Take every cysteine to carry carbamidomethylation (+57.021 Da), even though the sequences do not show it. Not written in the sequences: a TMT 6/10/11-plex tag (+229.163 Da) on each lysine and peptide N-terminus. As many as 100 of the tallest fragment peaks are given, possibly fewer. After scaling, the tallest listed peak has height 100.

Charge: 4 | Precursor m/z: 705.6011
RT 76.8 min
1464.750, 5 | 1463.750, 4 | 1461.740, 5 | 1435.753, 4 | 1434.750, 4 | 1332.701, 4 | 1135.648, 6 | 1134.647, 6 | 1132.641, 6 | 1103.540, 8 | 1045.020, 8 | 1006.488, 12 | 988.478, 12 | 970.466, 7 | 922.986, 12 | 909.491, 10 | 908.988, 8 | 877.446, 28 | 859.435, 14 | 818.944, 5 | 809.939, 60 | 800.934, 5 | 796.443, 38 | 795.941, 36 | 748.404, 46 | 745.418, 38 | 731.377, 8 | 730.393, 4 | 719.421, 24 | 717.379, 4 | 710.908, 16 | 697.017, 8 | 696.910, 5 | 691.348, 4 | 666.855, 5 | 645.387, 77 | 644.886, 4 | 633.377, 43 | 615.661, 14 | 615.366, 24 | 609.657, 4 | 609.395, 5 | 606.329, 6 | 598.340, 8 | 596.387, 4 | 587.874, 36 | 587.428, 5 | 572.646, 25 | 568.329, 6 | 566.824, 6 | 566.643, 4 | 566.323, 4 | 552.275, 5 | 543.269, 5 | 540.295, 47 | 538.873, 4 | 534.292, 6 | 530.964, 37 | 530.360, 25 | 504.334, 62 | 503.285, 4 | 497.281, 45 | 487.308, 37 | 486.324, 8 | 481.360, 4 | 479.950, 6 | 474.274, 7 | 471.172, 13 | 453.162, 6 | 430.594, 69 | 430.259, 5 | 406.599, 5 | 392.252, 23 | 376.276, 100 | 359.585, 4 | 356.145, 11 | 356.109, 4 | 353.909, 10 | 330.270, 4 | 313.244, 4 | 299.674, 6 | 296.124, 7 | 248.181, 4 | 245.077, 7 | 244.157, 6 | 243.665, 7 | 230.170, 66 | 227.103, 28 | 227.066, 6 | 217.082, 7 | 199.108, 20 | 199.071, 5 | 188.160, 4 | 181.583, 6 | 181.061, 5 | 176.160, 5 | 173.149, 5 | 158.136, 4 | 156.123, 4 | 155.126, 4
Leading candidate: KKDDDMS[Phospho]EPEEDEQK
Certainty: 0.99
Not ruled out: none found
Elemental formula: C104[13C]16H196N23[15N]4O45PS
Monoisotopic mass: 2818.3755 Da
Bonds covered: 12 of 14
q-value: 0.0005
Protein: U4/U6.U5 tri-snRNP-associated protein 2, putative (PF3D7_1317000, Q8I6Z8)
Precursor neutral mass: 2818.375 Da
Stretches of unproven order: K2-D3, S7-E8
Peaks accounted for:
* 199.108 = int EP-CO
* 217.082 = int ED-CO
* 227.066 = int ED-H2O
* 227.103 = int EP
* 230.170 = tag ion
* 244.157 = y2-NH3++
* 245.077 = int ED
* 353.909 = b3+++
* 356.145 = int EPE
* 376.276 = y1+
* 392.252 = b4+++
* 430.594 = b5+++
* 471.172 = int PEED
* 474.274 = b6+++
* 486.324 = y2-H2O+
* 487.308 = y2-NH3+
* 504.334 = y2+
* 530.360 = b3++
* 543.269 = y7-H2O++
* 552.275 = y7++
* 587.428 = b1+
* 587.874 = b4++
* 615.366 = y3-H2O+
* 633.377 = y3+
* 645.387 = b5++
* 710.908 = b6++
* 730.393 = y4-H2O+
* 731.377 = y4-NH3+
* 745.418 = b7-H3PO4++
* 748.404 = y4+
* 809.939 = b8-H3PO4++
* 859.435 = y5-H2O+
* 877.446 = y5+
* 922.986 = b10-H3PO4++
* 988.478 = y6-H2O+
* 1006.488 = y6+
* 1045.020 = b12-H3PO4++
* 1103.540 = y7+

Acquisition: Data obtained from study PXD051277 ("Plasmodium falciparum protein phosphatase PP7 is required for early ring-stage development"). In terms of species, the sample is from Plasmodium falciparum 3D7. Saponin-lysed schizont pellets, urea lysis, LysC/trypsin digestion, TMT10plex labelling and pooling, SMOAC (TiO2 then Fe-NTA) phosphopeptide enrichment, basic reversed-phase fractionation; Orbitrap Eclipse with HCD MS2 or SPS-MS3 acquisition. The sample: strain: 3D7 DiCre PP7-HA:loxP; material: schizonts (saponin-lysed parasite pellet); medium: RPMI 1640 with Albumax II in human erythrocytes; extract: SMOAC phosphopeptide enrichment, basic reversed-phase fractionation; tmt channels: vehicle (DMSO) vs rapamycin-induced PP7 disruption, 5 each; fraction: fraction 4. Enzymatic digestion was performed using trypsin. Acquired on Orbitrap Eclipse with HCD.